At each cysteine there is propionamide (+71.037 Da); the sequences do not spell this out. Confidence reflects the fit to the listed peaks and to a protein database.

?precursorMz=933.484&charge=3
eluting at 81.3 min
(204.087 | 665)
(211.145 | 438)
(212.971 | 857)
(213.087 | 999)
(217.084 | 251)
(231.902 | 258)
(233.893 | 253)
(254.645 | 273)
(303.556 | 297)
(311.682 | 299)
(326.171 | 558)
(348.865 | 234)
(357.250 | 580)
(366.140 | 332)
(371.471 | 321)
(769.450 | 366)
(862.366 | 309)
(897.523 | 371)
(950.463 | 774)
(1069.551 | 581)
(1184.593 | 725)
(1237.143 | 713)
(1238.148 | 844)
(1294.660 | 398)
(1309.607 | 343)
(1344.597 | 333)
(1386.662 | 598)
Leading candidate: LPDPLILHPGPVYAMDGDQGINQPIK
Estimated probability: 90%
Mods: none | Formula: C127H200N32O37S | Calculated monoisotopic mass: 2797.4473 Da | Share of listed intensity explained: 55% | Cleavages seen: 9 of 25 | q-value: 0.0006 | From protein: Cadherin-related family member 5 (CDHR5, A7E2Z4) | Residues: 256-281 | Taxon: Bos taurus | Precursor neutral mass: 2797.430 Da | Residues whose order the peaks leave open: L1-P2, P4-H8, P9-Y13, A14-M15, G17-D18, G20-Q23, P24-K26
Interpreted peaks:
int PD: 213.09
y18^2+: 950.46
y11: 1184.59
y23^2+: 1237.14
y13: 1386.66
y10: 1069.55
y3: 357.25
b3: 326.17
b2: 211.15
y24^2+: 1294.66
y8: 897.52
y7: 769.45

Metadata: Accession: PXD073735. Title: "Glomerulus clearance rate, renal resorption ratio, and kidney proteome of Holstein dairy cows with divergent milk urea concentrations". Sample from Bos taurus. Experimental condition: strain: German Holstein; material: kidney cortex and medulla; medium: total mixed ration, 15% crude protein. The protease here was trypsin. Instrument: Q Exactive HF.